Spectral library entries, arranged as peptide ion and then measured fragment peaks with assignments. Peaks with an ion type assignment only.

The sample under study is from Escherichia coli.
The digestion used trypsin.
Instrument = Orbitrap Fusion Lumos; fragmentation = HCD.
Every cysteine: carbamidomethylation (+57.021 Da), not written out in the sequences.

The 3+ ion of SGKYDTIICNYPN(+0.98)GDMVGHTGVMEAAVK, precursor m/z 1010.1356
246.182:16 y(2)
385.137:13 internal-PN(+0.98)GD
436.220:12 b(4)
438.145:16 internal-CNY
551.248:28 b(5)
648.341:14 y(6)
652.295:14 b(6)
665.338:19 y(13) 2+
747.371:14 b(7)-H2O
751.363:47 y(15) 2+
765.380:54 b(7)
804.432:14 y(8)
808.877:22 y(16) 2+
857.403:81 y(17) 2+
857.904:100 y(17) 2+ isotope
878.464:35 b(8)
905.478:38 y(9)
938.935:27 y(18) 2+
1004.133:17 p-H2O 3+
1004.467:64 p-NH3 3+
1042.536:16 y(10)
1075.971:31 y(20) 2+
1076.474:69 y(20) 2+ isotope
1099.560:22 y(11)
1132.515:32 y(21) 2+
1133.014:69 y(21) 2+ isotope
1297.594:28 b(11)-H2O
1315.602:36 b(11)
1378.620:14 y(25) 2+
1527.681:22 b(13)
1616.747:17 y(16)
1713.795:33 y(17)
P(correct): 0.99